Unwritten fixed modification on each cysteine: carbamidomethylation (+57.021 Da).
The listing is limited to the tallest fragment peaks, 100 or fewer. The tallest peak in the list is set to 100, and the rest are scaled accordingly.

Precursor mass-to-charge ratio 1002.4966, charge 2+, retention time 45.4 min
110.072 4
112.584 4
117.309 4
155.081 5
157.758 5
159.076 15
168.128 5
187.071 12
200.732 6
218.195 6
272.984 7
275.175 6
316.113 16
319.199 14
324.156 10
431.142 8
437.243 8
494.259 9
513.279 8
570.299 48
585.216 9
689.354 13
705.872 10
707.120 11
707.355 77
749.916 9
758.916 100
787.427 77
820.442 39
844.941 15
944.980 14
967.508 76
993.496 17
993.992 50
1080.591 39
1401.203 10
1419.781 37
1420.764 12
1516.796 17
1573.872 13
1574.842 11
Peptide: DAEDGPPELLFIHGGHTAK
ID confidence: 0.99
Mods: none
Molecular formula: C89H134N24O29
Calculated monoisotopic mass: 2002.9749 Da
Intensity explained: 83%
Cleavages seen: 13 of 18
Observed mass: 2002.979 Da
Residues the ladder does not order: P7-L9, G15-H16, T17-K19
Peak labels: immonium H at 110.072, GP internal at 155.081, a2 at 159.076, b2 at 187.071, b3 at 316.113, y3 at 319.199, PPE internal at 324.156, b4 at 431.142, y5 at 513.279, y6 at 570.299, b6 at 585.216, y7-H2O at 689.354, y7 at 707.355, y14-H2O²⁺ at 749.916, y14²⁺ at 758.916, y15²⁺ at 787.427, y8 at 820.442, y16²⁺ at 844.941, y18²⁺ at 944.980, y9 at 967.508, p-H2O²⁺ at 993.496, p-NH3²⁺ at 993.992, y10 at 1080.591, y13 at 1419.781

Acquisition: This one is from Homo sapiens. Dissociation method: HCD.